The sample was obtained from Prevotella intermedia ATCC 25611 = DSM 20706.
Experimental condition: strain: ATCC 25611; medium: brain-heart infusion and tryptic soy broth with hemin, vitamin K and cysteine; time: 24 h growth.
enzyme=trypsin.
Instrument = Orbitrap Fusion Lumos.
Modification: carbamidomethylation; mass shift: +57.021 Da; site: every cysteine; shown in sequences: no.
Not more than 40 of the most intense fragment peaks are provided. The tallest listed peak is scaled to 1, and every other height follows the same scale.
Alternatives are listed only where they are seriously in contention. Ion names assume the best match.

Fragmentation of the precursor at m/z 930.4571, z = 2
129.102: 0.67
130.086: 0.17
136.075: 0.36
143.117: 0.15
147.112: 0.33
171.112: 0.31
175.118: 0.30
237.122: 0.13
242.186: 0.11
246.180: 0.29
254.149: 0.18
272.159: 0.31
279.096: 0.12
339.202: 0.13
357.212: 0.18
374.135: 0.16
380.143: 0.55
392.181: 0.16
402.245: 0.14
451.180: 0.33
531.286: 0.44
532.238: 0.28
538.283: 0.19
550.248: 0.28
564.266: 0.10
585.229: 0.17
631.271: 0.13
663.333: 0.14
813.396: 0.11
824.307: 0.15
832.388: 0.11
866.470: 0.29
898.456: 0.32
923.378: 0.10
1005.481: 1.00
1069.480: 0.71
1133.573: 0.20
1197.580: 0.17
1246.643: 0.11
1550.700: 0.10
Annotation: y1 +K (147.112) | y2 +V (246.180) | y4 +YE (538.283) | y9 (1069.480) | y10 +K (1197.580) | b2 +VA (171.112) | b3 +T (272.159) | b5 +YD (550.248) | b6 +L (663.333) | y1-H2O (129.102) | y1-NH3 (130.086) | y3-H2O (357.212) | y9-CH4SO (1005.481) | y10-CH4SO (1133.573) | b3-H2O (254.149) | b5-H2O (532.238) | a2 (143.117) | prec-CH4SO^2 (898.456) | int. PEM[Oxidation] (374.135) | int. TYD (380.143) | int. YDL (392.181) | int. ATYD (451.180) | imm. Y (136.075)
Plausible peptides: {"VATYDLKPEM[Oxidation]SAYEVK": "near certain, 99%"}
Mods: oxidation on M10 | Explained intensity: 73% | Bonds covered: 8 of 15 | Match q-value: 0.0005 | Species: Prevotella intermedia | Observed mass: 1858.900 Da | Order taken from the database: V1-A2, Y4-D5, P8-A12, Y13-E14